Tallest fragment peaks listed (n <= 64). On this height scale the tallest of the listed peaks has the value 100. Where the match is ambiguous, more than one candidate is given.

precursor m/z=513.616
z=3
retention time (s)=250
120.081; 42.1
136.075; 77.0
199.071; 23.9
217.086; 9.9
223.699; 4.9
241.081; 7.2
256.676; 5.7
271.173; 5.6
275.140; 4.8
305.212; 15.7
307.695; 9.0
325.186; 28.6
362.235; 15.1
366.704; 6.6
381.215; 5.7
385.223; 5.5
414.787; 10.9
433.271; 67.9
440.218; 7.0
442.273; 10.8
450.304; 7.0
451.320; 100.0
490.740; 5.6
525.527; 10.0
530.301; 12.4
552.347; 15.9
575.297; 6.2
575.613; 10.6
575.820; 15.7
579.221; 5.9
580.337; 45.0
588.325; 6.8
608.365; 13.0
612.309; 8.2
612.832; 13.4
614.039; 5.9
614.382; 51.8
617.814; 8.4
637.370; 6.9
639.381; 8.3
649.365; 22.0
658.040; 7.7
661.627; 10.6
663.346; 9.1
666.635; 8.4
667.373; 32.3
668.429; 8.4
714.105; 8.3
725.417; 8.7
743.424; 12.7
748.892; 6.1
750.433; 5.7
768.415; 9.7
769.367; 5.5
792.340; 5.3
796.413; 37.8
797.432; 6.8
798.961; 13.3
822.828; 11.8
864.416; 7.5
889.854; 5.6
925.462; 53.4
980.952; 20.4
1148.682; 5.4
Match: (tmtpro)-GAFSEEYK(tmtpro)
How sure: 99%
Also possible: none in contention
PTMs: a TMTpro tag on the N-terminus and a TMTpro tag on K8; Chemical formula: C58[13C]14H109N11[15N]4O21; Share of listed intensity explained: 60%; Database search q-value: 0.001; Source protein: 2',3'-cyclic-nucleotide 3'-phosphodiesterase (CNP, P09543); Neutral mass: 1537.826 Da; Order not fixed by the main ion series: none
Identified fragments: y1 at 451.320 | y2 at 614.382 | y2(2+) at 307.695 | y3 at 743.424 | b1 at 362.235 | b2 at 433.271 | b3 at 580.337 | b4 at 667.373 | b5 at 796.413 | b6 at 925.462 | y3-H2O at 725.417 | b4-H2O at 649.365 | a3 at 552.347 | a4 at 639.381 | a5 at 768.415 | imm(F) at 120.081 | imm(Y) at 136.075 | intact tag at 305.212

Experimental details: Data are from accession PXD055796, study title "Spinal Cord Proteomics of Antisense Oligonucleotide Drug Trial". Sample: Homo sapiens. The sample: run type: fraction series; material: spinal cord tissue; extract: high-pH reversed-phase peptide fraction; fraction: 62. The peptides come from proteins digested with trypsin. How were the spectra acquired? On Orbitrap Astral, using HCD.